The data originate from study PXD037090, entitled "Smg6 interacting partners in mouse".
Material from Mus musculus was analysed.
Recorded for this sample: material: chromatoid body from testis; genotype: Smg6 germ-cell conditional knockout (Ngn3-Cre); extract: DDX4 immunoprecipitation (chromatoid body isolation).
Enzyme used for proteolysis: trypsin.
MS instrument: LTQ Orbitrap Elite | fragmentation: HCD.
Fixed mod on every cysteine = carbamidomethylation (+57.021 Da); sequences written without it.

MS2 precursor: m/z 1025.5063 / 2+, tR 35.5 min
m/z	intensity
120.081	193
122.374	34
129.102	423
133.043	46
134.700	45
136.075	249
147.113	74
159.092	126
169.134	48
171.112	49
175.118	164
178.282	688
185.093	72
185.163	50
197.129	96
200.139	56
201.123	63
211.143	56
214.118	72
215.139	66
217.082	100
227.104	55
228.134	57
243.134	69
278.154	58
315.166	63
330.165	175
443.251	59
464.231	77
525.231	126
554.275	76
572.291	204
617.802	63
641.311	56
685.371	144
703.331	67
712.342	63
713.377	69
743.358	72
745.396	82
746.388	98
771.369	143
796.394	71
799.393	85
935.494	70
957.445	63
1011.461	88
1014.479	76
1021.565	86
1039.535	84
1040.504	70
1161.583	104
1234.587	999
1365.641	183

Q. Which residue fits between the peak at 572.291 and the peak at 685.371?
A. For a gap of 113.080, the match is leucine or isoleucine (L/I), with residue mass 113.084.

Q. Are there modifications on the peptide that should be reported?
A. No modifications to list.

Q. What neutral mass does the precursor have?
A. 2048.998 Da, obtained as 2 × (m/z − 1.00728).

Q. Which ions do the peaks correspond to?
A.
y1 +K	147.113
y2 +M	278.154
y3 +W	464.231
y8	1040.504
y10 +PP	1234.587
y10++	617.802
y11 +M	1365.641
b2 +TD	217.082
b3 +L	330.165
b4 +L	443.251
b5 +E	572.291
b6 +L	685.371
y1-H2O	129.102
b5-H2O	554.275
int(PPSQD)	525.231
imm. F	120.081
imm. W	159.092

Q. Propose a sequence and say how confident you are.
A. TDLLELMPPSQDFVWMK (confident)

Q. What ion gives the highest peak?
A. It is y10 at m/z 1234.587: the last 10 residues (PPSQDFVWMK), charge 1+.

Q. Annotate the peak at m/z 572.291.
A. The signal at m/z 572.291 corresponds to b5, namely the first 5 residues (TDLLE), charge 1+.

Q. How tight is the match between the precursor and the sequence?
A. Error in ppm: +1.4 (calculated m/z 1025.5048).